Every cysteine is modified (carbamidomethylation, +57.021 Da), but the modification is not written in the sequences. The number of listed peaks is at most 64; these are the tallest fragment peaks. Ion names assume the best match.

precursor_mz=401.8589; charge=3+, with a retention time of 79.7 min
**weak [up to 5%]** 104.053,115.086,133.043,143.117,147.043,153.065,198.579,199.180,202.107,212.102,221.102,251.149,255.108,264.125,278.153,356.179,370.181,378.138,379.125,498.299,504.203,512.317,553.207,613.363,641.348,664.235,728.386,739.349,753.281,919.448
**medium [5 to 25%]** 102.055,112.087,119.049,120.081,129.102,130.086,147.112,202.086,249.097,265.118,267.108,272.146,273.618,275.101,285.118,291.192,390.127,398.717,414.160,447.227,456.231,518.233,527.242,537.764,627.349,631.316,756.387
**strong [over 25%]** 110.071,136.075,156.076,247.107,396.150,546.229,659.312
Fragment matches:
ion	m/z
y1 +H	156.08
y2 +E	285.12
y3 +E	414.16
y4 +L	527.24
y4^2+	264.13
y6^2+ +RL	398.72
y7^2+ +D	456.23
y8^2+ +Y	537.76
b7	919.45
y2-18	267.11
y3-18	396.15
y3-18^2+	198.58
y7-18^2+	447.23
b2-18	275.10
b3-18	390.13
b4-18	546.23
b4-18^2+	273.62
b5-18	659.31
a1	102.06
a2	265.12
DRLL internal	498.30
RLLE internal	512.32
imm. H	110.07
imm. R-17	112.09
imm. Y	136.08
Match: EYDRLLEEH
Reliability: 99%
PTMs: none
Calculated mass: 1202.5568 Da
Share of listed intensity explained: 71%
Bonds covered: 7 of 8
Protein's organism: Homo sapiens
Precursor neutral mass: 1202.555 Da

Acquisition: Species: Homo sapiens. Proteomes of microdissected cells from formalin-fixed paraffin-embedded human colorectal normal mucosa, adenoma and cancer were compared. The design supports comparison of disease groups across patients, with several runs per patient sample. Sample details: material: colorectal tissue, microdissected cells (FFPE); clinical group: normal mucosa. Fragmentation method: HCD.